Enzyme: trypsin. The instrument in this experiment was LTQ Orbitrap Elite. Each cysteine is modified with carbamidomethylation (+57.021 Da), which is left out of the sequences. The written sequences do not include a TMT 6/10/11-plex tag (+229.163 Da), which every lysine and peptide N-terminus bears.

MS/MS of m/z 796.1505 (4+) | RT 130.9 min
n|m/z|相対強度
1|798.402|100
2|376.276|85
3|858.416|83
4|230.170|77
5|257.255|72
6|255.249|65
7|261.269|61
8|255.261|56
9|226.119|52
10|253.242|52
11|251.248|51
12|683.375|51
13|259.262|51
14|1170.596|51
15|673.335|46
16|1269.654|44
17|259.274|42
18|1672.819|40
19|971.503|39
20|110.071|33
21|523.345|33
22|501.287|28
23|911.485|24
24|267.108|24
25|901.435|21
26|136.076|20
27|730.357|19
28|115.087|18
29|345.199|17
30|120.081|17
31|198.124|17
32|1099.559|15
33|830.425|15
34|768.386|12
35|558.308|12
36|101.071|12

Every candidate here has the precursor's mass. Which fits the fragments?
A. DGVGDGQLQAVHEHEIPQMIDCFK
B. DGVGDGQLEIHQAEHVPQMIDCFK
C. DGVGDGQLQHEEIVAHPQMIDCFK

Candidate A. Compare the matched b and y ions: 18 for A, 13 for B and 14 for C.

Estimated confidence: 99%
Marked peaks:
101.071: imm. Q
110.071: imm. H
120.081: imm. F
198.124: internal PQ-CO
226.119: internal PQ
230.170: intact tag
267.108: internal HE
345.199: b1
376.276: y1
501.287: b3
523.345: y2
558.308: b4
673.335: b5
683.375: y3
730.357: b6
768.386: b13^2
798.402: y4
830.425: a7
858.416: b7
901.435: b15^2
911.485: y5
971.503: b8
1099.559: b9
1170.596: b10
1269.654: b11
1672.819: b14